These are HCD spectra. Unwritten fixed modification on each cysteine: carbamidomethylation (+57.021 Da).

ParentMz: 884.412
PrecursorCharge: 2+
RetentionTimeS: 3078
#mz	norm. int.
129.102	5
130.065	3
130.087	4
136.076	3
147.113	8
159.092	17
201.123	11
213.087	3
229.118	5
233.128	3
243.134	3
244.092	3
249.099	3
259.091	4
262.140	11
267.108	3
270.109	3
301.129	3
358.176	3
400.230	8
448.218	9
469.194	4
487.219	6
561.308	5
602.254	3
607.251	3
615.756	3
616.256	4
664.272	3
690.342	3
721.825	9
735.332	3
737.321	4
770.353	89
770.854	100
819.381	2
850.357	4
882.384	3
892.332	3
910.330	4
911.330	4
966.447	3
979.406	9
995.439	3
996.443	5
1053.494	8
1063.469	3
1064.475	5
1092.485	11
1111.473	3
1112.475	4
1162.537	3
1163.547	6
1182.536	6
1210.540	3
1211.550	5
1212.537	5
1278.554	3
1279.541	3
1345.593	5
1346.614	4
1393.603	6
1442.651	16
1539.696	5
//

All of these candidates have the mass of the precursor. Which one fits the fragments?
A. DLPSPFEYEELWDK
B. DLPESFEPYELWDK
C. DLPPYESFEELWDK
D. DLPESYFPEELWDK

(C)
Matched b and y fragment ions: 12 for A, 10 for B, 15 for C and 11 for D.

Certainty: 99%
Peak labels: 147.113 = y1 | 262.140 = y2 | 448.218 = y3 | 561.308 = y4 | 690.342 = y5 | 819.381 = y6 | 966.447 = y7 | 1053.494 = y8 | 1182.536 = y9 | 1345.593 = y10 | 1442.651 = y11 | 721.825 = y11^2 | 1539.696 = y12 | 770.353 = y12^2 | 229.118 = b2 | 129.102 = y1-18 | 130.087 = y1-17 | 201.123 = a2 | 243.134 = internal EL | 259.091 = internal EE | 358.176 = internal PPY | 487.219 = internal PPYE | 136.076 = Imm-Y | 159.092 = Imm-W | 770.854 = y12^2 13C